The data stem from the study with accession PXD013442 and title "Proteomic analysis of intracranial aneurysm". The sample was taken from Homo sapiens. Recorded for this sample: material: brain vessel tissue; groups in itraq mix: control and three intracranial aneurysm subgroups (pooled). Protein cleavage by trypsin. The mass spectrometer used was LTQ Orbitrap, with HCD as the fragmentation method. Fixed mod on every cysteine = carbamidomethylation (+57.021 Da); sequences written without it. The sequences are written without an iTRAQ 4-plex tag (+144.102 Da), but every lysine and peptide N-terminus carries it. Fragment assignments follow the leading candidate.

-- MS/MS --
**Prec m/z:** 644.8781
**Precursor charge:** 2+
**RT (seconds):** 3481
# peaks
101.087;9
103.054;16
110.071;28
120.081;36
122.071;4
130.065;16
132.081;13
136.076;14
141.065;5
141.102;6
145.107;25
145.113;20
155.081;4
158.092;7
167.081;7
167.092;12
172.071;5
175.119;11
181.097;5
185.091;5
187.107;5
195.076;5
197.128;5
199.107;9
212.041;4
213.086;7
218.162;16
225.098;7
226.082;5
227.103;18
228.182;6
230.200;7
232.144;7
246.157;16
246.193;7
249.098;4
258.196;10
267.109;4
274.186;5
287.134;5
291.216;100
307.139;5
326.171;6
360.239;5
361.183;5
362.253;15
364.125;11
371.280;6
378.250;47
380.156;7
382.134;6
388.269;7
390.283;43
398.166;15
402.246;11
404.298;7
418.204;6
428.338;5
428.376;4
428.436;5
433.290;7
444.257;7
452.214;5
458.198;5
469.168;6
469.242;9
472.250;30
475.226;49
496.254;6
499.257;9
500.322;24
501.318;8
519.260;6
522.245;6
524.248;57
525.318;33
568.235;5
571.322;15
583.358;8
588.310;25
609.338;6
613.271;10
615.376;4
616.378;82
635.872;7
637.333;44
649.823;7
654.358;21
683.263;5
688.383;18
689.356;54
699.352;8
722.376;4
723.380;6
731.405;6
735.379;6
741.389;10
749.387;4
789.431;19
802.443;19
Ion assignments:
* 120.081 = Imm-F
* 136.076 = Imm-Y
* 230.200 = a1
* 258.196 = b1
* 274.186 = y1-NH3
* 291.216 = y1
* 360.239 = y2-H2O
* 371.280 = b2
* 378.250 = y2
* 500.322 = b3
* 525.318 = y3
* 583.358 = b4-H2O
* 635.872 = parent-H2O 2+
* 688.383 = y4
* 789.431 = y5
Peptide: LIETYFSK
Conf.: 90%
Lower-ranked matches: n/a
Modified residues: only the fixed ones
Theoretical neutral mass: 1287.7318 Da
Precursor mass error: +7.6 ppm
Matched intensity: 25%
Source protein: Myelin proteolipid protein (PLP1, P60201)
Position in protein: 46-53
Species: Homo sapiens
Stretches of unproven order: none